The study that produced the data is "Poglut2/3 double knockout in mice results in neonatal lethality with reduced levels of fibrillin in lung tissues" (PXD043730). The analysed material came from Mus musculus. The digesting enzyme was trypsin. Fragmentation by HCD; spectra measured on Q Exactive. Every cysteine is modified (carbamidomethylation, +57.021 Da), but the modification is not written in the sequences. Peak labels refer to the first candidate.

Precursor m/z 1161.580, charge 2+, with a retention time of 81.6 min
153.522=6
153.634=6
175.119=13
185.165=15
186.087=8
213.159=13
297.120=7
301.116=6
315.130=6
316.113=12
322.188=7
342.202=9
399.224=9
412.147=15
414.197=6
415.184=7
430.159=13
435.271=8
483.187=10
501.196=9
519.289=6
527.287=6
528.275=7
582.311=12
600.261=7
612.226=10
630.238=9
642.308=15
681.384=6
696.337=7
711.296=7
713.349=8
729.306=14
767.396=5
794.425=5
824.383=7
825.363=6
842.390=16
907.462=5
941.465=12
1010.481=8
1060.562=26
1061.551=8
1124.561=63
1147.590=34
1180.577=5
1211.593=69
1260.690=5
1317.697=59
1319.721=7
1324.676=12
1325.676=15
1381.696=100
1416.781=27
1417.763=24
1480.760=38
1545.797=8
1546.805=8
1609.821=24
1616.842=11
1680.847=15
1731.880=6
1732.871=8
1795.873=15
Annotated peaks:
- 175.119: y1 +R
- 322.188: y2 +F
- 435.271: y3 +L
- 582.311: y4 +M(+15.99)
- 681.384: y5 +V
- 1124.561: y8 +PW(+31.99)Q
- 1211.593: y9 +S
- 1324.676: y10 +L
- 1381.696: y11 +G
- 1480.760: y12 +V
- 1609.821: y13 +E
- 1680.847: y14 +A
- 1795.873: y15 +D
- 213.159: b2 +IV
- 342.202: b3 +E
- 399.224: b4 +G
- 527.287: b5 +Q
- 642.308: b6 +D
- 713.349: b7 +A
- 842.390: b8 +E
- 941.465: b9 +V
- 1010.481: y7-NH3
- 1060.562: y8-CH4SO
- 1147.590: y9-CH4SO
- 1317.697: y11-CH4SO
- 1616.842: y14-CH4SO
- 1731.880: y15-CH4SO
- 824.383: b8-H2O
- 825.363: b8-NH3
- 1180.577: b12-H2O
- 185.165: a2
- 186.087: int(GQ)
- 297.120: int(EGQ-H2O)
- 301.116: int(GQD)
- 315.130: int(EGQ)
- 316.113: int(DAE)
- 414.197: int(VEGQ)
- 415.184: int(DAEV)
- 430.159: int(EGQD)
- 1325.676: y10 iso1
- 1732.871: y15-CH4SO iso1
Candidate: IVEGQDAEVGLSPW(+31.99)QVM(+15.99)LFR
Confidence: highly likely
Modifications: dioxidation on W14 and oxidation on M17; Formula: C103H160N26O33S; Intensity explained: 77%; Backbone bonds with an ion: 16 of 19; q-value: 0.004; Protein: Prothrombin (F2, P00735); Location: 367-386; Species: Bos taurus